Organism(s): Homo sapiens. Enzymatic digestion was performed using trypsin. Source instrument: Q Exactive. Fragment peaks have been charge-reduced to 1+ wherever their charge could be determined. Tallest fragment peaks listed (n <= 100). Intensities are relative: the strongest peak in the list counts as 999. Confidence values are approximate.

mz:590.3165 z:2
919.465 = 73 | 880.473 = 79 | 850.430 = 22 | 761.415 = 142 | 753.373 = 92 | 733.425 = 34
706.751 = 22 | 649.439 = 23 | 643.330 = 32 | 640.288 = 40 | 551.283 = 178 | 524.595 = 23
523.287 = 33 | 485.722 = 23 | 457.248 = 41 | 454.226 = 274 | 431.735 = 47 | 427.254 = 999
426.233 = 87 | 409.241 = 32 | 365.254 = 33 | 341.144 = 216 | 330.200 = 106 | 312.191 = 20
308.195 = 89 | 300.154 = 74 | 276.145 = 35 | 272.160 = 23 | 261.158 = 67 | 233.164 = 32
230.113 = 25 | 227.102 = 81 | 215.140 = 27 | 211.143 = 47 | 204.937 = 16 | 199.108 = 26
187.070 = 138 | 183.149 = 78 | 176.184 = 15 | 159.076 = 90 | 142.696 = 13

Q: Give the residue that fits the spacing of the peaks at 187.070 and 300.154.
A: Subtraction gives 113.084, which matches the residue mass of leucine or isoleucine (L/I) (113.084).

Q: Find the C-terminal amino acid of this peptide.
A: T, threonine.

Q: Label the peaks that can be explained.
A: y3 (330.200), y4 (427.254), y8 (880.473), b2 (187.070), b3 (300.154), b6 (640.288), b7 (753.373), b8 (850.430), y2-H2O (215.140), y3-H2O (312.191), y4-H2O (409.241), a2 (159.076), a3 (272.160), int(IP-CO) (183.149), int(PE-CO) (199.108), int(IP) (211.143), int(PE) (227.102), int(LPP) (308.195), int(PEN) (341.144), int(IPEN) (454.226), int(PENLP) (551.283)

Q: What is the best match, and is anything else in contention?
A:
#1 DAIPENLPPLT (confident, 99%)

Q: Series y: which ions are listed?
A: y3, y4 and y8.

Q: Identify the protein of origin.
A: Albumin (ALB, P02769, Bos taurus), residues 319 to 329.

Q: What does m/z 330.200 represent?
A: m/z 330.200 corresponds to y3, i.e. the last 3 residues (PLT), charge 1+.